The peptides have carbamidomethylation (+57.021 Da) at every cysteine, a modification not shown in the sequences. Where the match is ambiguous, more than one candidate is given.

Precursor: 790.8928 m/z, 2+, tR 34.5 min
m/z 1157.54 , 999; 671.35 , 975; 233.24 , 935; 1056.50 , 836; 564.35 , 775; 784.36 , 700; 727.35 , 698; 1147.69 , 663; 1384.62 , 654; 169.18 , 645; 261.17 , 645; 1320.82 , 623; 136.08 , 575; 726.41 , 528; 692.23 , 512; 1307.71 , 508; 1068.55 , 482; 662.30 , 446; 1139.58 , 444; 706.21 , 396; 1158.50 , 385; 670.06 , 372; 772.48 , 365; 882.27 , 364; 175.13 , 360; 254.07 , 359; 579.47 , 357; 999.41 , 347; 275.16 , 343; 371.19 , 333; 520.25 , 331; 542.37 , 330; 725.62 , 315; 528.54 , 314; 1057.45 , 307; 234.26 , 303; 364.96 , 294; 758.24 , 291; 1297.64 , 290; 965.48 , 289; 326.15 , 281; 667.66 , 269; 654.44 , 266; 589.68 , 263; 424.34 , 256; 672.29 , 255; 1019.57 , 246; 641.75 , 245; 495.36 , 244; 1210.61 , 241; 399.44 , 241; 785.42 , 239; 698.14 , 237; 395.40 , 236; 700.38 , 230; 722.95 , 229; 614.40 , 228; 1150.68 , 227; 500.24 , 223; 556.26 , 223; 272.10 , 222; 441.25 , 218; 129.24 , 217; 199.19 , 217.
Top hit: FLYTGSQIGSQSHR (confident, 99%)
Mods: none
Calculated mass: 1579.7743 Da
Precursor mass error: -2.1 ppm
Matched intensity: 39%
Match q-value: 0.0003
Protein match: E3 ubiquitin-protein ligase RNF149 (RNF149, Q8NC42)
Location: 227-240
Species: Homo sapiens
Precursor neutral mass: 1579.771 Da
Ion assignments: y1 175.13; y5 614.40; y6 671.35; y7 784.36; y9 999.41; y9++ 500.24; y10 1056.50; y11 1157.54; y11++ 579.47; y12 1320.82; b2 261.17; b3 424.34; b5-H2O 564.35; a2 233.24; Y immonium 136.08; y6 13C 672.29; y7 13C 785.42; y10 13C 1057.45; y11 13C 1158.50

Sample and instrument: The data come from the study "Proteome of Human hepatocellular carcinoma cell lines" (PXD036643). Sample species: Homo sapiens. Experimental condition: run type: fraction series; strain: HCCLM3; material: cultured cells; health: hepatocellular carcinoma; medium: DMEM with 10% fetal bovine serum; extract: whole-cell lysate tryptic peptides, high-pH reversed-phase fractionated; fraction: 6. Cleavage enzyme: trypsin. Fragmentation: HCD; instrument: Q Exactive HF. Expect fragment mass errors of up to 0.5 m/z.